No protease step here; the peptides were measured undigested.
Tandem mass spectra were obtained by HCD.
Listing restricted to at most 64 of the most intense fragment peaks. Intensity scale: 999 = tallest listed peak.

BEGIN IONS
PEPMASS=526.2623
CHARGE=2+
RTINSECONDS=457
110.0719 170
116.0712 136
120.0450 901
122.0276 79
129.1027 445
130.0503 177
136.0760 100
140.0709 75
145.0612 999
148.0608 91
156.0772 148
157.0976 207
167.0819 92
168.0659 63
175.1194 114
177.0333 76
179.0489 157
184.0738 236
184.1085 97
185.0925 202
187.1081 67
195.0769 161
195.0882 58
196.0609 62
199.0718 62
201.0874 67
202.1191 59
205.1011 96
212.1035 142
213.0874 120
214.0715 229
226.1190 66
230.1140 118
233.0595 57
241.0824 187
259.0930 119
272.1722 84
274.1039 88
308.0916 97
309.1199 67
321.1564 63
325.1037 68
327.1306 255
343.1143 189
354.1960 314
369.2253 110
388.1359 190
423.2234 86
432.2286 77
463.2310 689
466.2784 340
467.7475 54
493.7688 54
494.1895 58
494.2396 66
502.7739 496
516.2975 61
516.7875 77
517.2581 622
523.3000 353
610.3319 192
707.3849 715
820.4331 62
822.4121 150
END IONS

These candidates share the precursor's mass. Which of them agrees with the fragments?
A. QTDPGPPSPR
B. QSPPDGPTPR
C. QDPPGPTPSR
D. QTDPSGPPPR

Best fit: D
Looking at matched b and y ions, we get 7 for A, 2 for B, 1 for C and 10 for D.

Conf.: confident
Fragment assignments: 175.1194 (y1), 272.1722 (y2), 369.2253 (y3), 466.2784 (y4), 523.3000 (y5), 610.3319 (y6), 707.3849 (y7), 354.1960 (y7^2), 822.4121 (y8), 230.1140 (b2), 212.1035 (b2-18), 213.0874 (b2-17), 327.1306 (b3-18), 202.1191 (a2), 517.2581 (prec-18^2)